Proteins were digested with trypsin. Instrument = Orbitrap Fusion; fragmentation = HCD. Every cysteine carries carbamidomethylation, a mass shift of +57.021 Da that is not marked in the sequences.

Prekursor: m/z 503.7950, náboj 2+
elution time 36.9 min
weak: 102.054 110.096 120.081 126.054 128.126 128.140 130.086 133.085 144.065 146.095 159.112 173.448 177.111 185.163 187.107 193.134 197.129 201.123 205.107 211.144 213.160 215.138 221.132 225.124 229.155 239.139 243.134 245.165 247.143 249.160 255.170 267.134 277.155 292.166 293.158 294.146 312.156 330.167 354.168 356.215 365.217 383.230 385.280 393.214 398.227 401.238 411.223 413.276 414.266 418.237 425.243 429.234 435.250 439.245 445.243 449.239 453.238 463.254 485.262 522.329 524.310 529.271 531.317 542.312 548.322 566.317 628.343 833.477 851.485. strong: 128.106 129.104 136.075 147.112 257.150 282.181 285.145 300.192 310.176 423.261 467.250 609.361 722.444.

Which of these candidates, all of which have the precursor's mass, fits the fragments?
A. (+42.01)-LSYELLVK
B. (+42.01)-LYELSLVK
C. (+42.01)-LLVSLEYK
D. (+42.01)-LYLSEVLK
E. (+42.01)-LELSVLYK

E, which is (+42.01)-LELSVLYK. Match counts for b and y ions: 3 for A, 2 for B, 3 for C, 2 for D and 10 for E.

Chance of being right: 0.90
Ions assigned: a1 128.106; y2 310.176; a2 257.150; b2 285.145; LSV internal 300.192; LSV-H2O internal 282.181; y1 147.112; y3 423.261; y6 722.444; y5 609.361; y1-H2O 129.104; Y immonium 136.075; b4-H2O 467.250; y1-NH3 130.086; y7 851.485; SV internal 187.107; ELS-H2O internal 312.156; y4 522.329; LY-CO internal 249.160; y2-H2O 292.166; b2-H2O 267.134; b3 398.227; LSVL internal 413.276; EL internal 243.134; LS internal 201.123; ELS internal 330.167; ELSV internal 429.234; EL-CO internal 215.138; LY internal 277.155; b5-H2O 566.317; E immonium 102.054; b4 485.262; SV-CO internal 159.112; SVLY internal 463.254; y7-H2O 833.477; VL internal 213.160; EL-H2O internal 225.124; VL-CO internal 185.163